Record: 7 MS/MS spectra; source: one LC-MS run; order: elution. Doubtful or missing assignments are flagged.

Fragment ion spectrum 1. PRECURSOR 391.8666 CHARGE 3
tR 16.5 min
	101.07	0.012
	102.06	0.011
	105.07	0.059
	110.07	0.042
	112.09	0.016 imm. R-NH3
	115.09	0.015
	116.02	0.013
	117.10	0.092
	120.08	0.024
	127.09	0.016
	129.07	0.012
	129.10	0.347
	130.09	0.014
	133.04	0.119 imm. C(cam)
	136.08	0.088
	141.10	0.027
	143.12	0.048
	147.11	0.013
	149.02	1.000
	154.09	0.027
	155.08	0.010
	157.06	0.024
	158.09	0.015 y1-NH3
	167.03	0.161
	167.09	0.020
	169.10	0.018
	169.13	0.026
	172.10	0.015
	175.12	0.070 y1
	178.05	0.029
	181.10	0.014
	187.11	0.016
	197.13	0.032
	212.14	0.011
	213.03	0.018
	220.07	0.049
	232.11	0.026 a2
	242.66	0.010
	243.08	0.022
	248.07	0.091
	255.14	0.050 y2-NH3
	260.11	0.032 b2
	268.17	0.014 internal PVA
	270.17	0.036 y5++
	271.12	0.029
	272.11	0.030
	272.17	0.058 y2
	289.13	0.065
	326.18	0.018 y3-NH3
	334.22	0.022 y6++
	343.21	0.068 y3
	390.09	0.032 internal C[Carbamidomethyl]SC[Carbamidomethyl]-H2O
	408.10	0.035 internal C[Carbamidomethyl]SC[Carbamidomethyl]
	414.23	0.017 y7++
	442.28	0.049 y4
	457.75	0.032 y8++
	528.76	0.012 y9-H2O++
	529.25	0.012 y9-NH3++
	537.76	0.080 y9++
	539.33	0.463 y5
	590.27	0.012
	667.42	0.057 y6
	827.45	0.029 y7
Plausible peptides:
1) VC[Carbamidomethyl]SC[Carbamidomethyl]KPVAPR 99%
Modified residues: carbamidomethylation on C2 and carbamidomethylation on C4; Residues the ladder does not order: none

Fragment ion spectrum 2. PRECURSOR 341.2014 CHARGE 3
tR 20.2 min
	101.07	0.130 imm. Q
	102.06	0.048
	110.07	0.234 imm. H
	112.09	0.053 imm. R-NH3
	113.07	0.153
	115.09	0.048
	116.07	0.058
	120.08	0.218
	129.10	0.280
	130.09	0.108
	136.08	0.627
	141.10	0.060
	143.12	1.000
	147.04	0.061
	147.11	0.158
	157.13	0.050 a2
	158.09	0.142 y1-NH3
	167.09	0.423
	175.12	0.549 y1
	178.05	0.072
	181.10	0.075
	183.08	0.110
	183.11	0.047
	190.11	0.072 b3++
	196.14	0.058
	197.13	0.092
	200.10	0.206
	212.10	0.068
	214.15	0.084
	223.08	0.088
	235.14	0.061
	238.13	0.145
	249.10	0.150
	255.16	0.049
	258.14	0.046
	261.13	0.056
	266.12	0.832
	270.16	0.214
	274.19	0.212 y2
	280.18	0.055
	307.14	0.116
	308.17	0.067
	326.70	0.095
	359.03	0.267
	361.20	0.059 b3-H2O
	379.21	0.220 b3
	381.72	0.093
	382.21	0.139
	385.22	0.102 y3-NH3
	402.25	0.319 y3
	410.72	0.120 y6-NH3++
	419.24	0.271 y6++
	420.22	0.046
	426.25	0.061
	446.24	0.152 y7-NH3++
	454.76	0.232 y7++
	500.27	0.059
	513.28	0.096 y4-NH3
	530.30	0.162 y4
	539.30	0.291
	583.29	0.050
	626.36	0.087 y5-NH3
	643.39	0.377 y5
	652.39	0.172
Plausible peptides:
1) LAH[Carbamidomethyl]IQQVR 85%
Modified residues: carbamidomethylation on H3; Residues the ladder does not order: none

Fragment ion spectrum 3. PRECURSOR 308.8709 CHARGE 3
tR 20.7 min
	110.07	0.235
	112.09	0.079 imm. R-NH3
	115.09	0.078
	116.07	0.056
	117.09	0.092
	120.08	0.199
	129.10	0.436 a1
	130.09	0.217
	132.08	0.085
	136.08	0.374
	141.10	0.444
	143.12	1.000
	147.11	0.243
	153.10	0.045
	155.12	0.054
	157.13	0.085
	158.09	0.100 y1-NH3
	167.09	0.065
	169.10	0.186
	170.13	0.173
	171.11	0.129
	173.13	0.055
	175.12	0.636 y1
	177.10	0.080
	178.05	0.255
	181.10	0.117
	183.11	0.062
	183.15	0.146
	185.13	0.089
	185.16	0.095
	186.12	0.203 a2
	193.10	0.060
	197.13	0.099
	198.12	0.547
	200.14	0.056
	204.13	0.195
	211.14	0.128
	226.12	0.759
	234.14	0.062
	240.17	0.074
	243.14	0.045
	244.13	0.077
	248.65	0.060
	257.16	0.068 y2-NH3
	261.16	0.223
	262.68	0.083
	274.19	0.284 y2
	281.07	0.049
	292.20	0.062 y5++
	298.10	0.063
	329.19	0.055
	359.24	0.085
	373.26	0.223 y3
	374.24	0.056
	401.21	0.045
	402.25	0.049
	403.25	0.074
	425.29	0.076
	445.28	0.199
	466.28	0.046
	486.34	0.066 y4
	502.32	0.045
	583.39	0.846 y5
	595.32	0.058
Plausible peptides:
1) [Carbamidomethyl]-VGKPLVVR 55%
2) VGK[Carbamidomethyl]PLVVR 15%

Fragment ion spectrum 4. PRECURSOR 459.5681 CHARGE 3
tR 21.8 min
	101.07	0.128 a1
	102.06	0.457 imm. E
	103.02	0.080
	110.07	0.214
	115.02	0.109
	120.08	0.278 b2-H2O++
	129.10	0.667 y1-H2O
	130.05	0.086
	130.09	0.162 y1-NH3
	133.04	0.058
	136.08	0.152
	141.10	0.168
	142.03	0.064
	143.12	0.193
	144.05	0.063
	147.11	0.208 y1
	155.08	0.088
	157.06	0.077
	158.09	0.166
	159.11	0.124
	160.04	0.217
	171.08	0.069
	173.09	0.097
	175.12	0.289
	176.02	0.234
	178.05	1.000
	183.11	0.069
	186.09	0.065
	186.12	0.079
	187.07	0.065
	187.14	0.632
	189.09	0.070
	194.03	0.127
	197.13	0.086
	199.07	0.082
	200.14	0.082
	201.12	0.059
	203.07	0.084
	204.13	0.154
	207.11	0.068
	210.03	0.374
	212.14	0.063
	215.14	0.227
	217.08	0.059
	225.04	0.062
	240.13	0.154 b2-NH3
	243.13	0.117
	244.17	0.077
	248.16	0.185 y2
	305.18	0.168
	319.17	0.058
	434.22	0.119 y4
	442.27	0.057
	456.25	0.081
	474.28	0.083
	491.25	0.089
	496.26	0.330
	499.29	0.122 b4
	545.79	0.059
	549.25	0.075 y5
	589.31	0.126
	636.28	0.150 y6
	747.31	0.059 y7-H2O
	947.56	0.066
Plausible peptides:
1) [Carbamidomethyl]-AKIEIESDGETK 35%
2) AKIE[Carbamidomethyl]IESDGETK 25%

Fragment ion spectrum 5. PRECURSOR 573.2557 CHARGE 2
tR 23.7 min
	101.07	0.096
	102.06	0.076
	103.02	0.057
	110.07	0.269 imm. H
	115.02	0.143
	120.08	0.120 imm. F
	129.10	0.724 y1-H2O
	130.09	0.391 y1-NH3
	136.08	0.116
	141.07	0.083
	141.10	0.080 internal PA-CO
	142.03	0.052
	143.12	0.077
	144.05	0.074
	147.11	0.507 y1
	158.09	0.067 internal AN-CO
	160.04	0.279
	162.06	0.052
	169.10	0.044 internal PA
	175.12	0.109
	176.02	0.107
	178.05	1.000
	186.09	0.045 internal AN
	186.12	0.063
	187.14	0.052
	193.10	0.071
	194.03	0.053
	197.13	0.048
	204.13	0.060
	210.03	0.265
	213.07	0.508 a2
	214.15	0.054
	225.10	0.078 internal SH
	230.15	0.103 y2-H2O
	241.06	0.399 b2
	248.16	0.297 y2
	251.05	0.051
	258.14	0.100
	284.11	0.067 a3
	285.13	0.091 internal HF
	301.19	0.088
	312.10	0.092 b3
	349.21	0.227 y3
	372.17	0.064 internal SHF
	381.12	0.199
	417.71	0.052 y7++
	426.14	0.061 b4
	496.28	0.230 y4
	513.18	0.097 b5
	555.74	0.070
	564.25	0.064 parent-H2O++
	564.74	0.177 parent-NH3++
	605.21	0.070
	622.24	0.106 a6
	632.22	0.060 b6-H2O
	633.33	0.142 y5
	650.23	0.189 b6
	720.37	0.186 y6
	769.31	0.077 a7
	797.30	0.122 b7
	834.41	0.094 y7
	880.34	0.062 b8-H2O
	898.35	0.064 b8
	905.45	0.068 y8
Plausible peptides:
1) C[Pyro-carbamidomethyl]PANSHFTTK 75%

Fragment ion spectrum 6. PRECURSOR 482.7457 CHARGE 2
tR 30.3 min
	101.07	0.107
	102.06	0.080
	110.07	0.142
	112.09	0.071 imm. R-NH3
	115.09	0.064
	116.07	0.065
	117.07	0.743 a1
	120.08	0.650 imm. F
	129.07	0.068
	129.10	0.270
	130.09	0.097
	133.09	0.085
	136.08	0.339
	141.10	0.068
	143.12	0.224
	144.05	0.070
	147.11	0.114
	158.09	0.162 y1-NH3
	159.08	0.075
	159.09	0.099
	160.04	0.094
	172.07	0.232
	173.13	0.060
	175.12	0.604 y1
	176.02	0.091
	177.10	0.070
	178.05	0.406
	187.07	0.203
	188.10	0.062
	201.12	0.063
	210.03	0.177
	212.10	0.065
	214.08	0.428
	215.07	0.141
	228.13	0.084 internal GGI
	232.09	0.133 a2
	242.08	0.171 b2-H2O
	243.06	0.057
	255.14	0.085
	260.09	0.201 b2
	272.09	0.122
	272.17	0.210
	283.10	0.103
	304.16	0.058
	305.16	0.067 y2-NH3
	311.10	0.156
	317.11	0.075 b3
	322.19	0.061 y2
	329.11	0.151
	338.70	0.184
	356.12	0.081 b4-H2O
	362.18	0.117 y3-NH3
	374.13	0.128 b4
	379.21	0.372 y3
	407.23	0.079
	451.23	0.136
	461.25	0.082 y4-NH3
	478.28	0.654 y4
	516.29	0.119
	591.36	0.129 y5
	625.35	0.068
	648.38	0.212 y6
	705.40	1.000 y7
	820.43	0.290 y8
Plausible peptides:
1) [Carbamidomethyl]-SDGGIVGFR 90%
Modified residues: carbamidomethylation on the N-terminus; Residues the ladder does not order: none

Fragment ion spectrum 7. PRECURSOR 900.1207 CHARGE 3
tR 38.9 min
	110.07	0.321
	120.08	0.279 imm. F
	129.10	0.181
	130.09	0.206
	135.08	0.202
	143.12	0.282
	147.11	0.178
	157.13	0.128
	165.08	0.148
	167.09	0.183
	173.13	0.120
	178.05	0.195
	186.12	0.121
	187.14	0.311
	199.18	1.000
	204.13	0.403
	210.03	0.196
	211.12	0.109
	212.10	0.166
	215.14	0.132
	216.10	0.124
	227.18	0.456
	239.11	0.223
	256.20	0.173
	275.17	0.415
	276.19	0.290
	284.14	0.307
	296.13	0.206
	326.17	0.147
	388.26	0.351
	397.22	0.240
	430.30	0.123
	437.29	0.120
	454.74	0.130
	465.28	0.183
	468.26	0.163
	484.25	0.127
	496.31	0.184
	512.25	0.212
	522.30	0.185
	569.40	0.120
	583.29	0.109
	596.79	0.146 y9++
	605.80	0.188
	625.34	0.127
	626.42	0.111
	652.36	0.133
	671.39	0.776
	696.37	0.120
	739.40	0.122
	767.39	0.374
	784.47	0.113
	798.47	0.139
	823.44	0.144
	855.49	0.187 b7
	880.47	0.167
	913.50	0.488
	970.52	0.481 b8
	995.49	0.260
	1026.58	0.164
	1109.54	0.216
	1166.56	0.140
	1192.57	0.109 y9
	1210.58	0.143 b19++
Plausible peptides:
1) VLDRRTNDLFC[Carbamidomethyl]LC[Carbamidomethyl]LESLQWTR via the M+3 peak 25%
2) SQKAESSNLSC[Carbamidomethyl]DLRPELQAHEIGK via the M+1 peak 15%

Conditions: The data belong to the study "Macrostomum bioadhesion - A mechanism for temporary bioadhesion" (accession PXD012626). In terms of species, the sample is from Macrostomum lignano. Sample details: strain: DV1; material: adhesive footprints. Peptides were generated by digestion with trypsin. Recorded with HCD fragmentation (instrument: Q Exactive).